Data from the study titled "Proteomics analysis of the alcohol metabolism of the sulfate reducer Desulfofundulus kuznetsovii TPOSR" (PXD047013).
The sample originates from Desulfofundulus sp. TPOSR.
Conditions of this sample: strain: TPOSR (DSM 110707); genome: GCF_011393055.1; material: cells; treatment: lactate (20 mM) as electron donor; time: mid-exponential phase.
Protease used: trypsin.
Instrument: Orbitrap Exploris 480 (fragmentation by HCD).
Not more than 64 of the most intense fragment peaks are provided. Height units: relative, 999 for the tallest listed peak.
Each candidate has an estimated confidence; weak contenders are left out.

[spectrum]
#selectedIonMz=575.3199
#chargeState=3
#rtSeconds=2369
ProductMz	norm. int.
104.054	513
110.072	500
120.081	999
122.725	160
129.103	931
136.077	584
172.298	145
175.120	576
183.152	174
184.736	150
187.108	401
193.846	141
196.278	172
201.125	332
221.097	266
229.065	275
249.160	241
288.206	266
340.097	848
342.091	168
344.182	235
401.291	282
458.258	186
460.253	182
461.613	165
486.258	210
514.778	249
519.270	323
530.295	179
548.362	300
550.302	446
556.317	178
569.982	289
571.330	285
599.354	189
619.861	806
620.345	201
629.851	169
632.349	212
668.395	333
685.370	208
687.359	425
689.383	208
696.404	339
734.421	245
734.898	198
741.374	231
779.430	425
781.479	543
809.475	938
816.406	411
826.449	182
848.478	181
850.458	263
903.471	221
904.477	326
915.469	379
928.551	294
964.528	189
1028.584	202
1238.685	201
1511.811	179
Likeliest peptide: KEDIPLLVEHFIDR (secure)
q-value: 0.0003 | Source protein: PAS domain S-box-containing protein (SAMN02745219_02670, A0A1M6JQM9) | Protein positions: 313-326 | Order taken from the database: K1-I4, F11-D13
Identified fragments: 110.072 Imm-H | 120.081 Imm-F | 175.120 y1 | 344.182 y5++ | 486.258 b4 | 514.778 y8++ | 550.302 y4 | 571.330 y9++ | 687.359 y5 | 696.404 b6 | 781.479 a7 | 809.475 b7 | 816.406 y6 | 915.469 y7 | 1238.685 y10